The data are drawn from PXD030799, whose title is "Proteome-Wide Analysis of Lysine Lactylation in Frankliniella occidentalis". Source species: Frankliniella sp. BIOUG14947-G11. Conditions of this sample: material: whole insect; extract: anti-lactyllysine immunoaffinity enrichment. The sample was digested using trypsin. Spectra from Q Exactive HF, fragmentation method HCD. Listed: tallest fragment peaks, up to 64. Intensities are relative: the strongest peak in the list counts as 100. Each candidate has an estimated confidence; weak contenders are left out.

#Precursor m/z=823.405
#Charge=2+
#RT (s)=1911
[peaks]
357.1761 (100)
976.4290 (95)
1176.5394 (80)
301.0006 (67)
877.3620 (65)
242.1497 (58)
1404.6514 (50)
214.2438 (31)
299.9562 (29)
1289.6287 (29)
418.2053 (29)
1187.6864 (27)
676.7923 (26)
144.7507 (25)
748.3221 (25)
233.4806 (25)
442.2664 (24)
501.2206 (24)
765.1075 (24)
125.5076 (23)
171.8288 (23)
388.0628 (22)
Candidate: LQDIK[Lactyl]VENTDENR
Estimated confidence: strong, 90%
Other possibilities: none
PTMs: lactylation on K5
Chemical formula: C67H112N20O28
Monoisotopic mass: 1644.7955 Da
Bond coverage: 7 of 12
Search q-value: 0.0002
Neutral mass: 1644.795 Da
Matched peaks: 242.1497 [b2] | 357.1761 [b3] | 418.2053 [y3] | 748.3221 [y6] | 877.3620 [y7] | 976.4290 [y8] | 1176.5394 [y9] | 1289.6287 [y10] | 1404.6514 [y11]